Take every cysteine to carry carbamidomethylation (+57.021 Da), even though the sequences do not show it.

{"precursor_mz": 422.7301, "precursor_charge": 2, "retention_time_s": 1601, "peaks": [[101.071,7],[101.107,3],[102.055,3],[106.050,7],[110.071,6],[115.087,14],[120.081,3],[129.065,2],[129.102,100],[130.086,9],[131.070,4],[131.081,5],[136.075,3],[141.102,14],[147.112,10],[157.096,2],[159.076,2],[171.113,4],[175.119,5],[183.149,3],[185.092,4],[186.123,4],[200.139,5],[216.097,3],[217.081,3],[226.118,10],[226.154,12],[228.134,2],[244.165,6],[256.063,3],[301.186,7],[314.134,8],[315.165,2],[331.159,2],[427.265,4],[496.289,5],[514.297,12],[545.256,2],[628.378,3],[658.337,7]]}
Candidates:
1. KAQVSPQS (confidence 0.98)
Mods: none; Chemical formula: C35H61N11O13; Theoretical neutral mass: 843.4450 Da; Explained intensity: 19%; Measured neutral mass: 843.446 Da; Order not shown by the fragments: K1-A2, Q3-V4, P6-Q7
Labelled peaks: 106.050 y1; 331.159 y3; 200.139 b2; 427.265 b4; 514.297 b5; 216.097 y2-H2O; 217.081 y2-NH3; 314.134 y3-NH3; 496.289 b5-H2O; 101.107 a1; 101.071 immonium Q

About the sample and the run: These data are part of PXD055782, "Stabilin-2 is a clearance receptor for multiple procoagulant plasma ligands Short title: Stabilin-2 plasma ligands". Sample species: Homo sapiens. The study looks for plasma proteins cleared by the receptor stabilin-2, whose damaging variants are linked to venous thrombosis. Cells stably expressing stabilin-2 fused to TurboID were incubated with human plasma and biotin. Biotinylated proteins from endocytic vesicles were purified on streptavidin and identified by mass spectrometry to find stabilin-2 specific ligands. Sample details: material: cultured cells incubated with human plasma; treatment: human plasma and biotin (TurboID proximity labeling); extract: streptavidin pull-down of biotinylated proteins. Proteins were proteolysed with trypsin. The measurements used Q Exactive as the mass spectrometer and HCD for fragmentation.